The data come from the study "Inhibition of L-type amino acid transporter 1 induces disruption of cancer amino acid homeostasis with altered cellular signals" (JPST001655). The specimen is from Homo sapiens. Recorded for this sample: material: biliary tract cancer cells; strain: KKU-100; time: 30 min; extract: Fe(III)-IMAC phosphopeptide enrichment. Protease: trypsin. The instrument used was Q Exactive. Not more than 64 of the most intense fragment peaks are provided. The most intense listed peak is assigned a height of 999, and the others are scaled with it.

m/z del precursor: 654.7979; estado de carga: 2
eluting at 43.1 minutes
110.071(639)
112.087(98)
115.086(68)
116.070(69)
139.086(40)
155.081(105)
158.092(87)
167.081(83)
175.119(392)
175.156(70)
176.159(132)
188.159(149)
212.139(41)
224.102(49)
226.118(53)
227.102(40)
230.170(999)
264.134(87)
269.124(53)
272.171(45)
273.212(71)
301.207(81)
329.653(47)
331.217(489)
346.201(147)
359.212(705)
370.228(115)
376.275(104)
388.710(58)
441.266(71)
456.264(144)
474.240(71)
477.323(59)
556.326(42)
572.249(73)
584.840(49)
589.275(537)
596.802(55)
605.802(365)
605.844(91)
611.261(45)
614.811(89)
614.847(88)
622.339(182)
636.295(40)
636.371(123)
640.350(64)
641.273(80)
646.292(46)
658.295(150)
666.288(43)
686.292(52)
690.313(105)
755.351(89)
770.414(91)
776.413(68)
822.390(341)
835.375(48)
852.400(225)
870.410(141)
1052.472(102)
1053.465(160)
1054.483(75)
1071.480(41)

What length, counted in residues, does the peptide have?
The peptide is 9 residues long.

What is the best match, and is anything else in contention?
(tmt)-EPPS(ph)PGMER (99%)

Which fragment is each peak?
[(112.087, "imm. R-NH3"), (158.092, "y1-NH3"), (175.119, "y1"), (230.170, "whole tag"), (329.653, "y6-H3PO4 2+"), (331.217, "a1"), (359.212, "b1"), (456.264, "b2"), (572.249, "y5-NH3"), (589.275, "y5"), (605.802, "precursor-H3PO4 2+"), (622.339, "b4-H3PO4"), (646.292, "precursor-NH3 2+"), (658.295, "y6-H3PO4"), (755.351, "y7-H3PO4"), (776.413, "b6-H3PO4"), (852.400, "y8-H3PO4")]